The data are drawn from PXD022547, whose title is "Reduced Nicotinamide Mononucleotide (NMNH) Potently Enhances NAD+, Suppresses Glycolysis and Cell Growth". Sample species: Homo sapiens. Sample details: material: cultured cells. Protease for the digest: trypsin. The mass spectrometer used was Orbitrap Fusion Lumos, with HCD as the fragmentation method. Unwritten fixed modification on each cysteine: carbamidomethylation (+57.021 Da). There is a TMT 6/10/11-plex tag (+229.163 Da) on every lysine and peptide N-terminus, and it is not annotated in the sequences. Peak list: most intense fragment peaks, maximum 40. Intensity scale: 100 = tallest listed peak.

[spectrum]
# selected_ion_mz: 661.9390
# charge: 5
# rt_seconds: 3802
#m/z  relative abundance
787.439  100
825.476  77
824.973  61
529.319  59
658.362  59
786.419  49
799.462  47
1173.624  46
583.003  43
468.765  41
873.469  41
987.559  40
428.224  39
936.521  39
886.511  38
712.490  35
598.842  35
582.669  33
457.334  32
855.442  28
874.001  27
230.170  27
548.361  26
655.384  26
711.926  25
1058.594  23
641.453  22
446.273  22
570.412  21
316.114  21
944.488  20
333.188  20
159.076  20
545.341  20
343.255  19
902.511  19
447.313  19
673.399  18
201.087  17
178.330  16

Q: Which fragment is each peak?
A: 447.313 (y2) | 548.361 (y3) | 799.462 (y6) | 936.521 (y7) | 468.765 (y7++) | 598.842 (y9++) | 655.384 (y10++) | 711.926 (y11++) | 824.973 (y13++) | 582.669 (y14+++) | 343.255 (b1) | 529.319 (b3) | 658.362 (b4) | 786.419 (b5) | 944.488 (b7) | 855.442 (b6-H2O) | 159.076 (int SA) | 201.087 (int AE) | 316.114 (int GEE) | 230.170 (cleaved tag) | 583.003 (y14+++ 13C) | 825.476 (y13++ 13C)

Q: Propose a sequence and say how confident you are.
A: IGEEQSAEDAEDGPPELLFIHGGHTAK
P(correct): 0.99

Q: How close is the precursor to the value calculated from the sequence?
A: Expected m/z 661.9396; deviation -0.9 ppm.

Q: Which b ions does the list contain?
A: b1, b3, b4, b5 and b7.

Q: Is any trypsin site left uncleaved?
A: Zero missed sites.

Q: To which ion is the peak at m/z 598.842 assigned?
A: m/z 598.842 is labelled y9++, which refers to the last 9 residues (FIHGGHTAK), charge 2+.